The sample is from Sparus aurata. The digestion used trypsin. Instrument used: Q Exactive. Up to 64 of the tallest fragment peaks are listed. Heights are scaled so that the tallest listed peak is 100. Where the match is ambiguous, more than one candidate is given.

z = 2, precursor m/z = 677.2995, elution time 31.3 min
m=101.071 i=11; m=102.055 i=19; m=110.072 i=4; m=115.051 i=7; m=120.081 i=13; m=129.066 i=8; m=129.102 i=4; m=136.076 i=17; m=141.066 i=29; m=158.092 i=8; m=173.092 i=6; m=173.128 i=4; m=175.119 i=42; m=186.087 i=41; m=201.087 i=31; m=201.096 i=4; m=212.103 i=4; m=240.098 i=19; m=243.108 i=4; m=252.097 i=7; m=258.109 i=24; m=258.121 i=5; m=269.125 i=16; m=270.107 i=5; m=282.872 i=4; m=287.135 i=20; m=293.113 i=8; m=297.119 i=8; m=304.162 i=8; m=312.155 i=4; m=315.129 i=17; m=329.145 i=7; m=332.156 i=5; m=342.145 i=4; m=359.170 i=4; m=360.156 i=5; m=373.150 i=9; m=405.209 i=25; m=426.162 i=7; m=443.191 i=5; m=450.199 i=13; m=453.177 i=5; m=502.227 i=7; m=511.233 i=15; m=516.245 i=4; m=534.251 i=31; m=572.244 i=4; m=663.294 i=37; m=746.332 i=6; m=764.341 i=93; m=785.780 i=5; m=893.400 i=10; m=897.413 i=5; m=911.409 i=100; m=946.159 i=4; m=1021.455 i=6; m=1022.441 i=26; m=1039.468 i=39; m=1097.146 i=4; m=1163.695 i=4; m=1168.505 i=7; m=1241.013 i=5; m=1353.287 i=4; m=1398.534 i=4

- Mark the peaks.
  175.119 (y1 +R); 304.162 (y2 +E); 405.209 (y3 +T); 534.251 (y4 +E); 663.294 (y5 +E); 764.341 (y6 +T); 911.409 (y7 +F); 1039.468 (y8 +Q); 1168.505 (y9 +E); 115.051 (b2 +GG); 186.087 (b3 +A); 315.129 (b4 +E); 443.191 (b5 +Q); 287.135 (y2-NH3); 516.245 (y4-H2O); 746.332 (y6-H2O); 893.400 (y7-H2O); 1021.455 (y8-H2O); 1022.441 (y8-NH3); 511.233 (y8-H2O^2+); 297.119 (b4-H2O); 426.162 (b5-NH3); 572.244 (b6-H2O); 158.092 (a3); 129.066 (int(GA)); 173.092 (int(AE-CO)); 201.087 (int(AE)); 240.098 (int(EQ-H2O)); 258.109 (int(EQ)); 329.145 (int(AEQ)); 101.071 (imm Q); 102.055 (imm E); 120.081 (imm F)

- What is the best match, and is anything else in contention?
  GGAEQFTEETER
Confidence in the match: near certain

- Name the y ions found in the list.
  y1, y2, y3, y4, y5, y6, y7, y8 and y9.

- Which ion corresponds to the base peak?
  That peak, m/z 911.409, is y7: the last 7 residues (FTEETER), charge 1+.

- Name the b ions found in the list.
  b2, b3, b4 and b5.